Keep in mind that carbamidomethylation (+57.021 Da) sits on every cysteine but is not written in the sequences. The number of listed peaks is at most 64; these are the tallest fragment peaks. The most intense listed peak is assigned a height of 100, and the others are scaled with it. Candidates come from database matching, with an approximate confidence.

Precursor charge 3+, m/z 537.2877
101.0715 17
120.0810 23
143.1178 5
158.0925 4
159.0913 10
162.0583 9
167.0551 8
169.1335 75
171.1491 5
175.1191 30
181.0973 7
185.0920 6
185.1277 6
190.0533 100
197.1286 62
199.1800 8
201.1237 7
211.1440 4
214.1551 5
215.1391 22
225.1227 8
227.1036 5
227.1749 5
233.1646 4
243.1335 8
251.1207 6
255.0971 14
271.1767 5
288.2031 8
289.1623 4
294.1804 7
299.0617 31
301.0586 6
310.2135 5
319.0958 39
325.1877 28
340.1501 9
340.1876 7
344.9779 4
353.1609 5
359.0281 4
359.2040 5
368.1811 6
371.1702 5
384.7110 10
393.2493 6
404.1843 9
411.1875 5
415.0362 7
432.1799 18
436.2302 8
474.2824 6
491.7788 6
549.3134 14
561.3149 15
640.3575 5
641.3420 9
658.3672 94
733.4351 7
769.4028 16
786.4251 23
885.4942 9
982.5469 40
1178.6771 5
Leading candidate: (+42.01)-M(+15.99)EIPVPVQPSWLR
Confidence: very high
Modifications: acetylation on the N-terminus and oxidation on M1
Molecular formula: C74H116N18O20S
Calculated monoisotopic mass: 1608.8334 Da
Intensity explained: 79%
Backbone bonds with an ion: 11 of 12
Organism: Homo sapiens
Neutral mass: 1608.841 Da
Residues the ladder does not order: P4-V5
Labelled peaks: 175.1191 is y1; 288.2031 is y2; 474.2824 is y3; 561.3149 is y4; 658.3672 is y5; 786.4251 is y6; 885.4942 is y7; 982.5469 is y8; 491.7788 is y8^2; 1178.6771 is y10; 190.0533 is b1; 319.0958 is b2; 432.1799 is b3; 158.0925 is y1-NH3; 271.1767 is y2-NH3; 640.3575 is y5-H2O; 641.3420 is y5-NH3; 769.4028 is y6-NH3; 384.7110 is y6-H2O^2; 255.0971 is b2-CH4SO; 368.1811 is b3-CH4SO; 162.0583 is a1; 404.1843 is a3; 169.1335 is internal PV-CO; 185.0920 is internal PS; 197.1286 is internal PV; 211.1440 is internal IP; 215.1391 is internal EI-CO; 225.1227 is internal EI-H2O; 243.1335 is internal EI; 294.1804 is internal PVP; 310.2135 is internal IPV; 325.1877 is internal PVQ; 340.1876 is internal EIP; 353.1609 is internal PSW-H2O; 371.1702 is internal PSW; 393.2493 is internal PVPV; 101.0715 is Imm-Q; 159.0913 is Imm-W

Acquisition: Taxonomy: Homo sapiens. Experimental condition: material: breast tumour tissue (FFPE) spiked with super-SILAC mix. enzyme=trypsin. Fragmentation = HCD.